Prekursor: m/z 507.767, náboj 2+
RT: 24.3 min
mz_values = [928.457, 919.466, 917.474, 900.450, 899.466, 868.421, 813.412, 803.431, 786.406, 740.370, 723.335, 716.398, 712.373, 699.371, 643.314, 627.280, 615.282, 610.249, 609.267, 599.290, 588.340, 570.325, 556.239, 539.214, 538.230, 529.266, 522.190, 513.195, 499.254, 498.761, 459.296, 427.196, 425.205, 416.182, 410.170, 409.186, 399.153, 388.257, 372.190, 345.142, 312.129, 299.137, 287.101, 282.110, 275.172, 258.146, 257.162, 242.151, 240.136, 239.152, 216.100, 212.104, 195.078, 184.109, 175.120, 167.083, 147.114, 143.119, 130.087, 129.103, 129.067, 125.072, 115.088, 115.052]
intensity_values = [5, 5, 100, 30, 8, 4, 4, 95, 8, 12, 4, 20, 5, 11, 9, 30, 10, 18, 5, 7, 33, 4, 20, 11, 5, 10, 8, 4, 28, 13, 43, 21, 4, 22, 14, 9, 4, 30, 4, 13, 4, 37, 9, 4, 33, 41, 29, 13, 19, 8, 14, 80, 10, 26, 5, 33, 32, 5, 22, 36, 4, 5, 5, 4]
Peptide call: PNSQEALQK
How sure: confident, 99%
Molecular formula: C42H71N13O16
Explained intensity: 84%
Bonds covered: 8 of 8
Precursor neutral mass: 1013.519 Da
Stretches of unproven order: none
Annotated peaks: {"y1": 147.114, "y2": 275.172, "y3": 388.257, "y4": 459.296, "y5": 588.340, "y6": 716.398, "y7": 803.431, "y8": 917.474, "b2": 212.104, "b3": 299.137, "b4": 427.196, "b5": 556.239, "b6": 627.280, "b8": 868.421, "y1-H2O": 129.103, "y1-NH3": 130.087, "y2-H2O": 257.162, "y2-NH3": 258.146, "y5-H2O": 570.325, "y6-NH3": 699.371, "y7-NH3": 786.406, "y8-H2O": 899.466, "y8-NH3": 900.450, "b2-NH3": 195.078, "b3-NH3": 282.110, "b4-H2O": 409.186, "b4-NH3": 410.170, "b5-H2O": 538.230, "b5-NH3": 539.214, "b6-H2O": 609.267, "b6-NH3": 610.249, "b7-NH3": 723.335, "a2": 184.109, "precursor-H2O++": 498.761, "precursor-NH3++": 499.254, "internal SQ": 216.100, "internal LQ": 242.151, "internal SQE": 345.142, "internal SQEA": 416.182}

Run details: The sample was prepared from Homo sapiens. Which fragmentation method? HCD.